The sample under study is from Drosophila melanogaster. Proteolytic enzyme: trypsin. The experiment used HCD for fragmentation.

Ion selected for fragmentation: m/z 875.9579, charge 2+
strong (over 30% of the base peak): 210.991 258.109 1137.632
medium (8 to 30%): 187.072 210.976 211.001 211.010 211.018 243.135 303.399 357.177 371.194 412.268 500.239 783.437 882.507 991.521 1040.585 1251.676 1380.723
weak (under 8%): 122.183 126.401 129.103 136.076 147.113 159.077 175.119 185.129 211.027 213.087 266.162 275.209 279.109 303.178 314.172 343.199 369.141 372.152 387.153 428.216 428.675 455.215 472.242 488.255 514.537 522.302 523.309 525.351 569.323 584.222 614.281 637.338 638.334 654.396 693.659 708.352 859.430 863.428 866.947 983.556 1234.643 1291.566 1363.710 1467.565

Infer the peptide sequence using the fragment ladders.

A neutral mass of 1749.901 Da follows from the precursor at m/z 875.9579 with charge 2+.

With water plus a proton (19.018) as the starting point, the y ladder from the C-terminus reads:
y1 147.113: +128.095 = K
y2 275.209: +128.096 = K
y3 412.268: +137.059 = H
y4 525.351: +113.083 = L/I
y5 654.396: +129.045 = E
y6 783.437: +129.041 = E
y7 882.507: +99.070 = V
y8 983.556: +101.049 = T
y9 1040.585: +57.029 = G
y10 1137.632: +97.047 = P
y11 1251.676: +114.044 = N
y12 1380.723: +129.047 = E
Last y ion to whole peptide (MH+): 370.19 = an unassigned stretch

b ions read from the N-terminal end; the starting point is a proton (1.007):
b ion 187.072: +186.065 = a gap that fits W, or A + D, or E + G (order open)
b ion 258.109: +71.037 = A
b ion 371.194: +113.085 = L/I
b ion 500.239: +129.045 = E
b ion 614.281: +114.042 = N

From these steps alone: [186.065 Da]ALENPGTVEELHKK. Any L could be I.

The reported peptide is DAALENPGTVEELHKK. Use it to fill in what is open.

186.065 = DA (calculated 186.064)
Whole peptide: calculated 1749.890 Da, measured 1749.901.

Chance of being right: 99%
What each peak is: y1-H2O = 129.103; y1 = 147.113; a2 = 159.077; AL internal = 185.129; b2 = 187.072; LE internal = 243.135; b3 = 258.109; HK internal = 266.162; y2 = 275.209; ALE internal = 314.172; a4 = 343.199; LEN internal = 357.177; b4 = 371.194; y3 = 412.268; ALEN internal = 428.216; a5 = 472.242; b5 = 500.239; y4 = 525.351; y10(2+) = 569.323; b6 = 614.281; y5 = 654.396; y6 = 783.437; precursor-H2O(2+) = 866.947; y7 = 882.507; y8 = 983.556; y9 = 1040.585; y10 = 1137.632; y11-NH3 = 1234.643; y11 = 1251.676; y12 = 1380.723